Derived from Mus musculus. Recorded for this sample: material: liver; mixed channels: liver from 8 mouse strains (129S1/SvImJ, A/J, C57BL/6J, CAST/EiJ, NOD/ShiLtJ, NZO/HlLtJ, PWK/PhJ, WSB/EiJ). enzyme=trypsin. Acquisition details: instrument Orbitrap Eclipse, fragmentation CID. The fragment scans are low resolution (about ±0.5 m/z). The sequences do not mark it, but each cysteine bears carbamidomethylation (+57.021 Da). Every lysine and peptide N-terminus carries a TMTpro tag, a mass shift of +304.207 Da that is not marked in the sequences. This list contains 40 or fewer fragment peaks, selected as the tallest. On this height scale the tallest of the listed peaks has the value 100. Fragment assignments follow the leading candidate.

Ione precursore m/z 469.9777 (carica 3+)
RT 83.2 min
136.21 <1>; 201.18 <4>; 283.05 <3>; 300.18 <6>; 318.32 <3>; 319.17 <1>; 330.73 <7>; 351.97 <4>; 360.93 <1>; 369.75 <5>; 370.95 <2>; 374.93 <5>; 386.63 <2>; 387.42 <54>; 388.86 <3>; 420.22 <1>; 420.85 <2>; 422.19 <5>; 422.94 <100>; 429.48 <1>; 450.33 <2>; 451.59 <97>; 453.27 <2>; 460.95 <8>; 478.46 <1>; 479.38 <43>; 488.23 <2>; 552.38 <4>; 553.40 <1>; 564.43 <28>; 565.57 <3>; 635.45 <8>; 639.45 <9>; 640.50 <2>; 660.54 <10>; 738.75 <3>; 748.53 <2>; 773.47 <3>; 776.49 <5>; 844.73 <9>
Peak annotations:
451.59,y1 +K
564.43,y2 +I
283.05,y2++
635.45,y3 +A
318.32,y3++
374.93,y4++ +L
660.54,b4
330.73,b4++
773.47,b5 +L
387.42,b5++
844.73,b6 +A
422.94,b6++
479.38,b7++ +I
565.57,y2 isotope
Interpretation: GNIALAIK - almost certain
Modified residues: only the fixed ones; Molecular formula: C52[13C]14H116N12[15N]4O16; Monoisotopic mass: 1406.9106 Da; Mass error: +0.5 ppm; Explained intensity: 82%; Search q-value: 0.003; Protein: Hydroxysteroid dehydrogenase-like protein 2 (Hsdl2, Q2TPA8); Residues: 471-478; Taxon: Mus musculus; Observed mass: 1406.911 Da